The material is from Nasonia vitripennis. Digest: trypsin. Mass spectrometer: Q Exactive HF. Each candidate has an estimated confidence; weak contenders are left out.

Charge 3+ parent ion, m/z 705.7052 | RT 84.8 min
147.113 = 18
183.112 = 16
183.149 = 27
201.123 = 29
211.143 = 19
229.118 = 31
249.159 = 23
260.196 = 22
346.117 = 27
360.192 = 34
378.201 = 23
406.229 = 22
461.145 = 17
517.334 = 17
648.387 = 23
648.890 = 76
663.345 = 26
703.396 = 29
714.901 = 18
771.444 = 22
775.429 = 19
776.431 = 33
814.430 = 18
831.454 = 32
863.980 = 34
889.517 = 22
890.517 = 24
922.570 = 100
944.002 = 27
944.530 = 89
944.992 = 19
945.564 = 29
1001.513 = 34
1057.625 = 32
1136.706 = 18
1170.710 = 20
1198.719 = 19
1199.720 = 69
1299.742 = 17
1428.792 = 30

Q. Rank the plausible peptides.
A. IDC[+57.0215]GQIEELILQADKELK
Confidence: near certain, 99%

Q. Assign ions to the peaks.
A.
147.113	y1
201.123	a2
229.118	b2
260.196	y2
346.117	int C[+57.0215]GQ
461.145	int DC[+57.0215]GQ
517.334	y4
703.396	y6
714.901	y12²⁺
771.444	y13²⁺
814.430	y7-NH3
831.454	y7
863.980	y15²⁺
944.002	y16²⁺
944.530	y8
1001.513	y17²⁺
1057.625	y9
1170.710	y10
1299.742	y11
1428.792	y12
Probable co-eluting peptide: LPPVLILGPFGTGK [z=2] - b2 211.143, y7 663.345, y8 776.431, y9 889.517, y12 1198.719